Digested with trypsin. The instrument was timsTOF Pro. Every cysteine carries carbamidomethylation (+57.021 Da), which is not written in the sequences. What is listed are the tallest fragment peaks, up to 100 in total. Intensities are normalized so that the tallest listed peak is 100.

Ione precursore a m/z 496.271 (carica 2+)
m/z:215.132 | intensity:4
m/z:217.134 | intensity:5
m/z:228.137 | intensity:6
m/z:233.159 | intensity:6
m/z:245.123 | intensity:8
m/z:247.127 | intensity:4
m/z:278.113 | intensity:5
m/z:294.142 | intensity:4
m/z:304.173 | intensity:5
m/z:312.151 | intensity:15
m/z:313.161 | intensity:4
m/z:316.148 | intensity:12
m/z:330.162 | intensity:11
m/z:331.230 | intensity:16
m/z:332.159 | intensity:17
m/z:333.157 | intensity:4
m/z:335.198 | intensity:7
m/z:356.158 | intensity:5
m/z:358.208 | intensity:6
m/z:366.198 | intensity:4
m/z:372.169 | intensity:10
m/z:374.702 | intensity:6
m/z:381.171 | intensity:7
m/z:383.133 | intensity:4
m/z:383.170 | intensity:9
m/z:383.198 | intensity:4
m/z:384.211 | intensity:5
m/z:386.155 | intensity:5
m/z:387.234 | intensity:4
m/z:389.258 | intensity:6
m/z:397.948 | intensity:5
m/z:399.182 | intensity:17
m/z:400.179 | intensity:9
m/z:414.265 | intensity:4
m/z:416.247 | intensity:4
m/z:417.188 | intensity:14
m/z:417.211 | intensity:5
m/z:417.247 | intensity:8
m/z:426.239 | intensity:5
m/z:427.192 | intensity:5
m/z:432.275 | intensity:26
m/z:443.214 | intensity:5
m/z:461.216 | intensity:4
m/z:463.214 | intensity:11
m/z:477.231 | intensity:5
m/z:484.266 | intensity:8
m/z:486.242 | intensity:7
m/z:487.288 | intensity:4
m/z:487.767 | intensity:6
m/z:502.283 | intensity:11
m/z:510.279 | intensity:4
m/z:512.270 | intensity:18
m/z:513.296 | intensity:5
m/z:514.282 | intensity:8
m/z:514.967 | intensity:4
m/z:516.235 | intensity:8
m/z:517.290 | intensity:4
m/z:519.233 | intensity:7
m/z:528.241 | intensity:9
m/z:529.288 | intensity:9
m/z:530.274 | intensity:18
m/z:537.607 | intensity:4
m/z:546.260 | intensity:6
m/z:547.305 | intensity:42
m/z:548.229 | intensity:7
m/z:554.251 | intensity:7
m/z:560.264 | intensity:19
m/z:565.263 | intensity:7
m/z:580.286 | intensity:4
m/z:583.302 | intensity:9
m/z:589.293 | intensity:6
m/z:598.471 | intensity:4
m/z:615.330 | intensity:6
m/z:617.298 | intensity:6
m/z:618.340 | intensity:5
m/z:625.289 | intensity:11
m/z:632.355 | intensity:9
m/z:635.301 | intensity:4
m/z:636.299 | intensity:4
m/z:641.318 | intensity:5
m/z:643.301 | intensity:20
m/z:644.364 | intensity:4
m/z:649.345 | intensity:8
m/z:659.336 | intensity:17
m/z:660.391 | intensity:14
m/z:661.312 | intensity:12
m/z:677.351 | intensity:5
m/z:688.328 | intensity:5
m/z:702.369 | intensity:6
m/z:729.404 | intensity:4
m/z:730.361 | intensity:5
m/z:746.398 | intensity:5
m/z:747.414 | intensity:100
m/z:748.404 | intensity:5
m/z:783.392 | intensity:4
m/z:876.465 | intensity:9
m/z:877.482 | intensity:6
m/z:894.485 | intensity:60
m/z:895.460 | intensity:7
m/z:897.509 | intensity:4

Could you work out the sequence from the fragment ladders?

Since the precursor at m/z 496.271 has charge 2+, its neutral mass is 990.527 Da.

With water plus a proton (19.018) as the starting point, the y ladder from the C-terminus reads:
y? 331.230: +312.212 = possibly R + R
y? 432.275: +101.045 = T
y? 547.305: +115.030 = D
y? 660.391: +113.086 = L/I
y? 747.414: +87.023 = S
y? 894.485: +147.071 = F
From the final y ion to the full peptide (MH+): 97.05 = P

b-ion ladder, read starting at the N-terminus, from a single proton (1.007):
b2 245.123: +244.116 = a gap consistent with F + P, or L/I + M
b3 332.159: +87.036 = S
b5 560.264: +228.105 = a gap consistent with D + L/I, or E + V, or M + P, or N + N
b6 661.312: +101.048 = T
Step from the last b ion to MH+ less water: 312.21 = possibly R + R

Combined: PFSLDT{312.212}. These steps give only the mass of each gap. Leu and Ile weigh the same, so both are written L.

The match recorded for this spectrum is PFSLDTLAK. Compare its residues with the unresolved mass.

LAK accounts for the 312.212 gap (calc. 312.216).
Total: 990.539 Da calculated, 990.527 Da from the precursor.

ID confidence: confident, 99%
Peak identities: 747.414 = y7, 894.485 = y8, 547.305 = y5, 432.275 = y4, 643.301 = b6-H2O, 560.264 = b5, 530.274 = y5-NH3, 332.159 = b3, 331.230 = y3, 312.151 = int. LDT-H2O, 660.391 = y6, 661.312 = b6, 316.148 = int. SLD, 330.162 = int. LDT, 463.214 = int. FSLD, 529.288 = y5-H2O, 876.465 = y8-H2O, 245.123 = b2, 487.767 = parent-NH3 2+, 217.134 = a2, 414.265 = y4-H2O, 729.404 = y7-H2O